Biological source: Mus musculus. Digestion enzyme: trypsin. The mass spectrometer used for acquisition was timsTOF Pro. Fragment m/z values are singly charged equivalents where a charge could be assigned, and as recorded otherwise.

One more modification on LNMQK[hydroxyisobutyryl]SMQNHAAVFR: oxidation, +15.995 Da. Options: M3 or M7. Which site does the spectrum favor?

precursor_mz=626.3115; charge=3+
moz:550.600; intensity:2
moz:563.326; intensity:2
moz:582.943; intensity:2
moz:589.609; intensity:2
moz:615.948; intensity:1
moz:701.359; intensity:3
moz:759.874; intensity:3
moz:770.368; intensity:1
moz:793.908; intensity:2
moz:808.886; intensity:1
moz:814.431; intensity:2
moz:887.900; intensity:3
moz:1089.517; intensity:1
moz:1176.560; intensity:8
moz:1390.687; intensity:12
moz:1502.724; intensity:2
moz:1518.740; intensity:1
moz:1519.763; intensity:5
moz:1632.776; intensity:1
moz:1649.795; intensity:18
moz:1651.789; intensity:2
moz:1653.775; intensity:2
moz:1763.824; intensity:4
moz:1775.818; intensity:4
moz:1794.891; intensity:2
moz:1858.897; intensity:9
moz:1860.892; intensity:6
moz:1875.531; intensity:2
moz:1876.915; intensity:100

The site is M7: LNMQK[hydroxyisobutyryl]SM[Oxidation]QNHAAVFR. The fragment evidence, y12^2 at 759.874, y10 at 1176.560 and y11 at 1390.687, agrees with M7 but not with M3.

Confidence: fairly high, 90%
Assignments: y5 = 563.326; y7 = 814.431; y9 = 1089.517; y10 = 1176.560; y11 = 1390.687; y12 = 1518.740; y12^2 = 759.874; y13 = 1649.795; y13^3 = 550.600; y14 = 1763.824; b5 = 701.359; y13-NH3 = 1632.776; p = 1876.915